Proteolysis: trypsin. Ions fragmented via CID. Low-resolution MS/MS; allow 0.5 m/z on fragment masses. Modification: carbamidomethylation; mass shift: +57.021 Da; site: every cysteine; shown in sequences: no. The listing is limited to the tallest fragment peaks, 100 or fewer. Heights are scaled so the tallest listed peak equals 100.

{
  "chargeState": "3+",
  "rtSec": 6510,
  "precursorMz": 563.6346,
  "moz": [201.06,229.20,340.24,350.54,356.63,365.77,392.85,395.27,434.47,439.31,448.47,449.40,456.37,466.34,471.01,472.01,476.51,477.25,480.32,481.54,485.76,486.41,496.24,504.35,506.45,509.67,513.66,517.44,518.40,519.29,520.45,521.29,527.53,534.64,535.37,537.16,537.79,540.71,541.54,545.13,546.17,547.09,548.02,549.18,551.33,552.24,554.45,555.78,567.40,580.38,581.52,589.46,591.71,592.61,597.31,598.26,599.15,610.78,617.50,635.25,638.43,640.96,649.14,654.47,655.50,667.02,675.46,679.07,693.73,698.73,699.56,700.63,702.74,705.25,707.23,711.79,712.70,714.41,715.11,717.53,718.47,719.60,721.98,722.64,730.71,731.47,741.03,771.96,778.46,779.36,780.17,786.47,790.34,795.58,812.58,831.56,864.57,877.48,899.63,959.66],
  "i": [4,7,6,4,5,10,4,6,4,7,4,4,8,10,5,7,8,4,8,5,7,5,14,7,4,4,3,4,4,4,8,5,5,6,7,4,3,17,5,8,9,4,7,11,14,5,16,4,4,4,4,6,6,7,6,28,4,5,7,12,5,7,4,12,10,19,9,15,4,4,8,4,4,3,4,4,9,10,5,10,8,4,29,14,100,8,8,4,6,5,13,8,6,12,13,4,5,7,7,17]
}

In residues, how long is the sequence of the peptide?
Length: 14 residues.

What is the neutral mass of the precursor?
Neutral mass: 1687.882 Da; formula: (m/z − 1.00728) × 3.

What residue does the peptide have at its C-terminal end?
K = lysine.

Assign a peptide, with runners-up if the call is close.
VEQVKDLFYATFTK (99%)

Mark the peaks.
y3 at 395.27 | y6^2+ at 365.77 | y7 at 877.48 | y11^2+ at 667.02 | y13^2+ at 795.58 | b2 at 229.20 | b4 at 456.37 | b6 at 699.56 | b7 at 812.58 | b8 at 959.66 | y4 or y8^2+ at 496.24 | y6 or y12^2+ at 730.71 | b6 M+1 at 700.63

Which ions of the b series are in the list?
b2, b4, b6, b7 and b8.

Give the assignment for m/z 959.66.
The identity of the m/z 959.66 peak is b8: the first 8 residues (VEQVKDLF), charge 1+.

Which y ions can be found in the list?
y3, y6, y7, y11 and y13.